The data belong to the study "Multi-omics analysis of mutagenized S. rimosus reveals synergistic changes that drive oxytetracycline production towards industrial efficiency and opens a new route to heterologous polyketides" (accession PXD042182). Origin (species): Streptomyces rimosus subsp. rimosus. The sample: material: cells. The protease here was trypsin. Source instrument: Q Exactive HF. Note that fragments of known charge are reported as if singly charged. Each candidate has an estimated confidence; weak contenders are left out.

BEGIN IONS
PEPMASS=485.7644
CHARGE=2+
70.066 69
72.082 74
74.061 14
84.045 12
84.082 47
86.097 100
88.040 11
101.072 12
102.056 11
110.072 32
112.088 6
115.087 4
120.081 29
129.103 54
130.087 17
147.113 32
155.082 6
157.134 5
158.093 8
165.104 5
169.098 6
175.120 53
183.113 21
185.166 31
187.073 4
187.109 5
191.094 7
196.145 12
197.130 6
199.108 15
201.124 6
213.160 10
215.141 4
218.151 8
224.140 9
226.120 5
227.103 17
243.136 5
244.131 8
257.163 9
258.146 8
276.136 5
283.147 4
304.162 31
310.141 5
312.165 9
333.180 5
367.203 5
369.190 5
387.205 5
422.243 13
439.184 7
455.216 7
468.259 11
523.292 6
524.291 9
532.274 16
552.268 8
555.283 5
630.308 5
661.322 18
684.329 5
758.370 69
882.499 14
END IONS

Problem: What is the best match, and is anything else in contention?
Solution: VLPELDER (0.98)

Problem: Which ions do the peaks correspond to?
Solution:
175.120 → y1
304.162 → y2
532.274 → y4
661.322 → y5
758.370 → y6
213.160 → b2
158.093 → y1-NH3
185.166 → a2
199.108 → internal-PE-CO
215.141 → internal-EL-CO
227.103 → internal-PE
243.136 → internal-EL
455.216 → internal-PELD
70.066 → P immonium
72.082 → V immonium
84.045 → E-H2O immonium
86.097 → L/I immonium
88.040 → D immonium
102.056 → E immonium
112.088 → R-NH3 immonium